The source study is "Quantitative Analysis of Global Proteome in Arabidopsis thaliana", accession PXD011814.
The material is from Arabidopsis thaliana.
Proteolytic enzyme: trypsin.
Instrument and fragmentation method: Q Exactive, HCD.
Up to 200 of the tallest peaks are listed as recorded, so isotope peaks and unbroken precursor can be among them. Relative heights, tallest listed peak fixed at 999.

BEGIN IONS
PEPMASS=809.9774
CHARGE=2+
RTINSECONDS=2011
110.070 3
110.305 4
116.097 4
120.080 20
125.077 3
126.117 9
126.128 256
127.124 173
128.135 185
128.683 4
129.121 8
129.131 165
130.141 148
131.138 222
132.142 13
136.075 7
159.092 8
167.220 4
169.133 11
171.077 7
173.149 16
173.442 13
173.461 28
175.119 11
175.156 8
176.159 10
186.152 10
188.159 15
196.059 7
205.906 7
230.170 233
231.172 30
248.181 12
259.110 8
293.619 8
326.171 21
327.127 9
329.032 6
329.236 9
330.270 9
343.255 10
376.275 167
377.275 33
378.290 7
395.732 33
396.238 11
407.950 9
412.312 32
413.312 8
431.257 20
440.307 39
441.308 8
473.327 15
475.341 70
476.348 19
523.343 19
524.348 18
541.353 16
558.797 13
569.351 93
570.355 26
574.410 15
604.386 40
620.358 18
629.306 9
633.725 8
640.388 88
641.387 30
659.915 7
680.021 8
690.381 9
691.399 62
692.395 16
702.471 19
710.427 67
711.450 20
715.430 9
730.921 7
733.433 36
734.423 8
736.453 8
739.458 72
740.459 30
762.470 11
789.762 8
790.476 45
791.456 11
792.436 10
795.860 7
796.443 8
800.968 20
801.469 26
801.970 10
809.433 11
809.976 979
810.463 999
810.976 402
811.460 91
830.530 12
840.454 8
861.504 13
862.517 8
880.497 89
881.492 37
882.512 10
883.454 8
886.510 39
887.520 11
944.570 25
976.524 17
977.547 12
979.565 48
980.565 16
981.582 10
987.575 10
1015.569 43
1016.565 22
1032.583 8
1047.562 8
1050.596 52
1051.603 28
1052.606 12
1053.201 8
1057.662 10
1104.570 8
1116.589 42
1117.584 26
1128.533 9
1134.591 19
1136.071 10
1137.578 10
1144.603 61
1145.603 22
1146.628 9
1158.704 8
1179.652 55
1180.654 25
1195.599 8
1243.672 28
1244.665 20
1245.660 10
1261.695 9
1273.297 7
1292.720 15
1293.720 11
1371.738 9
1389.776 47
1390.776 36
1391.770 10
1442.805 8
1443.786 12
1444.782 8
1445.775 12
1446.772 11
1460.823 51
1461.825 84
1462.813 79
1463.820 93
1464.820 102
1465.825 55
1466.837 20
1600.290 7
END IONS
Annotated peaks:
- y1, 376.28
- y2, 475.34
- y3, 604.39
- y4, 733.43
- y5, 880.50
- y6, 979.57
- y7, 1050.60
- y8, 1179.65
- y9, 1292.72
- b2, 440.31
- b3, 569.35
- b4, 640.39
- b5, 739.46
- b6, 886.51
- b7, 1015.57
- b8, 1144.60
- b9, 1243.67
- y4-H2O, 715.43
- y7-H2O, 1032.58
- a2, 412.31
- a3, 541.35
- a7, 987.58
- p-H2O²⁺, 800.97
- p-NH3²⁺, 801.47
- p²⁺, 809.98
- imm. F, 120.08
- whole tag, 230.17
- tag reporter, 126.12
- tag reporter, 126.13
- tag reporter, 127.12
- tag reporter, 128.14
- tag reporter, 129.13
- tag reporter, 130.14
- tag reporter, 131.14
- tag reporter isotope, 132.14
- whole tag isotope, 231.17
- y1 isotope, 377.28
- a2 isotope, 413.31
- b2 isotope, 441.31
- y2 isotope, 476.35
- b3 isotope, 570.36
- b4 isotope, 641.39
- b5 isotope, 740.46
- p-NH3²⁺ isotope, 801.97
- y5 isotope, 881.49
- b6 isotope, 887.52
- y6 isotope, 980.57
- b7 isotope, 1016.57
- y7 isotope, 1051.60
- y7 2nd isotope, 1052.61
- b8 isotope, 1145.60
- y8 isotope, 1180.65
- b9 isotope, 1244.67
- b9 2nd isotope, 1245.66
- y9 isotope, 1293.72
Best match: (tmt)-PIEAVFEEVK(tmt)
Probability: 99%
PTMs: a TMT 6/10/11-plex tag on the N-terminus and a TMT 6/10/11-plex tag on K10
Chemical formula: C70[13C]8H125N13[15N]2O21
Monoisotopic mass: 1617.9384 Da
Error: +1.2 ppm
Intensity explained: 55%
Bond coverage: 9 of 9
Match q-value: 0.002